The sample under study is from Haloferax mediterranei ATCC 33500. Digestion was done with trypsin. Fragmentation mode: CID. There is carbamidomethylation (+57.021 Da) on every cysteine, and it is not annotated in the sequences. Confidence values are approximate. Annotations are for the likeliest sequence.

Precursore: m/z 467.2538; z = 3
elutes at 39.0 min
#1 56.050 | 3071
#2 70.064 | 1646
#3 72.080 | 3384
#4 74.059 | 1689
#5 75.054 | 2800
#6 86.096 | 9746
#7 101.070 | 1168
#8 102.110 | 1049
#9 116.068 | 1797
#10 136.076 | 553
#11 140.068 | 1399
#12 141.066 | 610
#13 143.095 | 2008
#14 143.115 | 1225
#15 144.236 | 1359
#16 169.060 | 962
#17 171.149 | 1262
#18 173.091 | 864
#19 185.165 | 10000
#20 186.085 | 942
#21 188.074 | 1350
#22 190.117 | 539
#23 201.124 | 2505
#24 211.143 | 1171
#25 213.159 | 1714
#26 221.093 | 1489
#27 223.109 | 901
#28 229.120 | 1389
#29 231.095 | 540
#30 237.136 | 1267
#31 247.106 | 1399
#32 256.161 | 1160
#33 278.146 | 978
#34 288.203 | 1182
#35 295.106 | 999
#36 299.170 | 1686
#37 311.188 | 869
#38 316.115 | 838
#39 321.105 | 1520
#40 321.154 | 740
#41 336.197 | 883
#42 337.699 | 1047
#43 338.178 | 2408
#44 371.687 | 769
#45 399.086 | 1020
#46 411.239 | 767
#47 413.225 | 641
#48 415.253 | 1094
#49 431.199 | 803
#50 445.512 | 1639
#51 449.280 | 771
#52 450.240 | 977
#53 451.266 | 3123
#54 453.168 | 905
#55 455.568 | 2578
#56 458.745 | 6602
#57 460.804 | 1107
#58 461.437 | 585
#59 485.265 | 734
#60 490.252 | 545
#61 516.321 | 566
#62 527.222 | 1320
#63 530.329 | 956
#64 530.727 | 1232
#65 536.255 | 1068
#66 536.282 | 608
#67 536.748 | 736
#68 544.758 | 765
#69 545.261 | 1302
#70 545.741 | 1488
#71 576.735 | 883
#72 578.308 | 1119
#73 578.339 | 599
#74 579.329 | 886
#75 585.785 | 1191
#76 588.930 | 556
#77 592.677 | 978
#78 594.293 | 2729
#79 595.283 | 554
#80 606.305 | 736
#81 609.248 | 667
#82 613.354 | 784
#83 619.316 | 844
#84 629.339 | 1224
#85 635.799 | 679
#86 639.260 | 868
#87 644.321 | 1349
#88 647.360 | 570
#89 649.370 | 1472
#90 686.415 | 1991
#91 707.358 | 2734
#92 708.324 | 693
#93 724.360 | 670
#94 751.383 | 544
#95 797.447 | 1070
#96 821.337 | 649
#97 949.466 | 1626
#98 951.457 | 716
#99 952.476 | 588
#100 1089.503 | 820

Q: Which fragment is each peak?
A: [(338.178, "y2"), (451.266, "y3"), (579.329, "y4"), (751.383, "y6"), (951.457, "y8"), (544.758, "y9^2"), (594.293, "y10^2"), (213.159, "b2"), (449.280, "b4"), (578.339, "b5"), (649.370, "b6"), (949.466, "b9"), (321.154, "y2-NH3"), (619.316, "y5-NH3"), (536.255, "y9-NH3^2"), (585.785, "y10-NH3^2"), (185.165, "a2"), (299.170, "GQL internal"), (316.115, "EAD internal"), (72.080, "imm(V)"), (86.096, "imm(L/I)"), (101.070, "imm(Q)"), (136.076, "imm(Y)")]

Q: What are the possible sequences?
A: LVVHEADGQLYR
Probability: 90%

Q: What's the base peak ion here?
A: Peak at m/z 185.165, assigned a2: the first 2 residues (LV), charge 1+, minus CO.

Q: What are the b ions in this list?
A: b2, b4, b5, b6 and b9.

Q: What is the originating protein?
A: Pyridoxamine 5'-phosphate oxidase family protein (C439_08125, M0J3I1), residues 78 to 89 (shared; other genes: 1).

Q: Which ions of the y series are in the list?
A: y2, y3, y4, y6, y8, y9 and y10.